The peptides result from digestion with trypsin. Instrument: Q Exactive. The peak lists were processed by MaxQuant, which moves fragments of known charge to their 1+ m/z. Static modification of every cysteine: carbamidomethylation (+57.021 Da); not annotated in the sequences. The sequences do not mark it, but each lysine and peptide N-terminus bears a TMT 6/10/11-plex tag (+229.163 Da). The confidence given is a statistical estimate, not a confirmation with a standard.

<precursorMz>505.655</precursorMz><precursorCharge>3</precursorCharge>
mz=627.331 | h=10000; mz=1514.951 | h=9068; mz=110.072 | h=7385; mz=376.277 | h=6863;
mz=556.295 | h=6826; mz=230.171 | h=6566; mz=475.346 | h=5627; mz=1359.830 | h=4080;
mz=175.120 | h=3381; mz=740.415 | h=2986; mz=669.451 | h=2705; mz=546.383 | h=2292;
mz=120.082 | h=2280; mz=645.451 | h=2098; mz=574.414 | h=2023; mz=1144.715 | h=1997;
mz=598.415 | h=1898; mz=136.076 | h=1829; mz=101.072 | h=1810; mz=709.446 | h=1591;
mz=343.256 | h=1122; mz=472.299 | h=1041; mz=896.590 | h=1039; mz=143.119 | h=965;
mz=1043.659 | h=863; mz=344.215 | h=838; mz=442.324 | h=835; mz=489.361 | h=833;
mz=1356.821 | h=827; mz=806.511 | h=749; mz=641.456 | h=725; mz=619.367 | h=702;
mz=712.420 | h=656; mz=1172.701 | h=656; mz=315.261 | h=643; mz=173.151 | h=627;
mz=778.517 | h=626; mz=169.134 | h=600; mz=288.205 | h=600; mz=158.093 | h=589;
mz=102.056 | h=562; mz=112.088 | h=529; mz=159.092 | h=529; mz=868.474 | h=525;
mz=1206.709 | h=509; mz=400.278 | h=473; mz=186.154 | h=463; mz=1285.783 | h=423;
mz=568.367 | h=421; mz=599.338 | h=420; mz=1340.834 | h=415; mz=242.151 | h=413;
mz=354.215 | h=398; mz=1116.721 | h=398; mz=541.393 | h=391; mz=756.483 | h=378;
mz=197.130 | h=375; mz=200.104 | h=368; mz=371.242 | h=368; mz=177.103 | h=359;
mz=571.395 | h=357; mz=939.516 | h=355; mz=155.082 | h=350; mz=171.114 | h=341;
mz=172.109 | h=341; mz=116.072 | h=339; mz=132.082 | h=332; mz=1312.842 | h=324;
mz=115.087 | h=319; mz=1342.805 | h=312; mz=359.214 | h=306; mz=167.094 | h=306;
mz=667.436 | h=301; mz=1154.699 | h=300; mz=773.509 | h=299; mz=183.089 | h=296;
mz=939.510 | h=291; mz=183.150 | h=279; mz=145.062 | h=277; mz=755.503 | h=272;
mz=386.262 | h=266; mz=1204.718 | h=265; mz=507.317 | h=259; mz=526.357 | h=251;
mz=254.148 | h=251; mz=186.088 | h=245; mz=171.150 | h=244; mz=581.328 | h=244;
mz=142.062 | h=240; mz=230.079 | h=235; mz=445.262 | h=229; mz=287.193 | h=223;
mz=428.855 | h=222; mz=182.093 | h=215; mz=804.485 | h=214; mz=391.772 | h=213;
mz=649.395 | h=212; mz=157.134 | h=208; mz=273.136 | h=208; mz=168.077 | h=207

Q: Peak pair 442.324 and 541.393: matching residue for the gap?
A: Between the peaks lies a gap of 99.069, matching valine (V), for which the residue mass is 99.068.

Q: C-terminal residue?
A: K (lysine).

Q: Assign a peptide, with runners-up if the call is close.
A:
* LVVGAHYGLK | 99%

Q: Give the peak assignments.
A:
- 1514.951: prec
- 110.072: H immonium
- 376.277: y1
- 230.171: cleaved tag
- 669.451: b5
- 546.383: y3
- 598.415: b4
- 136.076: Y immonium
- 709.446: y4
- 343.256: b1
- 442.324: b2
- 489.361: y2
- 806.511: b6
- 641.456: a5
- 1172.701: y9
- 315.261: a1
- 778.517: a6
- 541.393: b3

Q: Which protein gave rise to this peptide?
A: Succinate dehydrogenase hydrophobic membrane anchor subunit (sdhD, Q0K8F8), residues 11 to 20.